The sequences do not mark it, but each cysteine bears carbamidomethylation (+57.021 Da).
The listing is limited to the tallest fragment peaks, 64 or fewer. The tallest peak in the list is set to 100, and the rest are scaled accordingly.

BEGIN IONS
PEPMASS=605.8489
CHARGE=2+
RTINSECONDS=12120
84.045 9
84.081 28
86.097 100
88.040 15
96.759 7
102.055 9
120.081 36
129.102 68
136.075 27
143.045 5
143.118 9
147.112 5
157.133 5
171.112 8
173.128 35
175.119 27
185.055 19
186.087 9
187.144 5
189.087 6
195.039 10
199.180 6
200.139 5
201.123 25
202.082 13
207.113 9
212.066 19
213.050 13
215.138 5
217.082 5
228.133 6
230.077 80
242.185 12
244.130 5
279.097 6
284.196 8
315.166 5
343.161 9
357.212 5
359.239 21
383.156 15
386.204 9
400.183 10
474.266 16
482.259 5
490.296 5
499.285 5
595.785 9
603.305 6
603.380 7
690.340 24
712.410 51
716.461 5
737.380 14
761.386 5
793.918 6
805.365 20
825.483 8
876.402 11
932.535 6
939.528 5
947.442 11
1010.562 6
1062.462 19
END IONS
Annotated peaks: 86.097 imm L/I, 173.128 a2, 175.119 y1, 201.123 b2, 386.204 b4, 482.259 b5-NH3, 499.285 b5, 712.410 y6, 825.483 y7, 939.528 y8, 1010.562 y9
Likeliest peptide: SLANLPNVLNR
How sure: very high
Modifications: none
Molecular formula: C52H91N17O16
Protein match: 28S ribosomal protein S34, mitochondrial (TRIADDRAFT_60507, B3S8E1)
Position in protein: 18-28
Precursor neutral mass: 1209.683 Da
Residues the ladder does not order: S1-L2, P6-N10
Likely also present: DNLGIIKDAADSEDLAR, charge 3, m/z 605.98; its peaks: 230.077 b2, 343.161 b3, 359.239 y3, 400.183 b4, 474.266 y4, 603.305 y5, 690.340 y6, 805.365 y7, 876.402 y8, 947.442 y9, 1062.462 y10

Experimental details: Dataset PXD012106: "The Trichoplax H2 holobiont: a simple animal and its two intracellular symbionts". Sampled organism(s): Trichoplax sp. H2. Conditions of this sample: material: whole animals. The proteins underwent trypsin digestion. Instrument = Q Exactive; fragmentation = HCD.